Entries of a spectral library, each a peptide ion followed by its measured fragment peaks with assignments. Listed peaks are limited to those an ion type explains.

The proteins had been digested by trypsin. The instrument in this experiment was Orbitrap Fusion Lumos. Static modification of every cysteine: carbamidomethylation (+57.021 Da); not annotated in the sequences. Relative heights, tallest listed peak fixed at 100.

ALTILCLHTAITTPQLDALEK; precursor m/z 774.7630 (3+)
1924.019		9 y17
1537.823		15 y14
1400.757		17 y13
1299.713		16 y12
1290.719		4 b12-H2O
1228.675		14 y11
1115.595		25 y10
1094.600		12 b10
1088.595		3 b20^2
1079.579		4 b20-H2O^2
1076.590		14 b10-H2O
1069.571		3 y19^2
1023.563		21 b9
1014.546		15 y9
1005.554		11 b9-H2O
922.512		9 b8
913.499		100 y8
895.498		3 y8-H2O
816.447		9 y7
809.435		16 b15-NH3^2
799.424		6 y7-NH3
760.411		4 y14-H2O^2
688.388		17 y6
575.305		11 y5
525.269		11 PQLDA internal
524.269		6 LCLH internal
503.280		3 b9-H2O^2
460.277		15 y4
454.231		20 PQLD internal
448.741		3 y8-NH3^2
429.200		11 DALE internal
423.235		4 LHTA internal
389.241		6 y3
387.207		4 ILC internal
381.250		8 b4-H2O
339.204		6 PQL internal
314.171		5 ALE internal
300.156		7 TTP internal
286.177		16 b3
276.156		7 y2
274.124		3 LC internal
268.166		17 b3-H2O
258.145		8 y2-H2O
251.150		3 LH internal
243.135		4 LE internal
239.114		4 HT internal
229.119		3 LD internal
226.119		12 PQ internal
215.139		10 LT internal
201.123		3 LD-CO internal
197.128		5 LT-H2O internal
187.144		14 LT-CO internal
185.128		22 b2
157.133		33 a2
Estimated probability: 0.99

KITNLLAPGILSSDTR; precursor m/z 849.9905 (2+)
1570.875		7 y15
1457.794		31 y14
1356.740		16 y13
1242.711		10 y12
1129.620		47 y11
1016.539		59 y10
999.514		4 y10-NH3
998.522		4 y10-H2O
945.502		100 y9
928.473		10 y9-NH3
927.484		5 y9-H2O
754.484		4 b7
683.447		3 b6
678.340		4 y6
655.451		4 a6
570.361		5 b5
565.259		6 y5
553.335		4 b5-NH3
542.367		6 a5
442.266		5 ITNL internal
440.248		4 b4-NH3
412.257		4 NLLA internal
374.170		5 y3-NH3
329.182		16 ITN internal
276.167		40 y2
268.165		5 PGI internal
242.186		3 b2
175.119		18 y1
Estimated probability: 0.99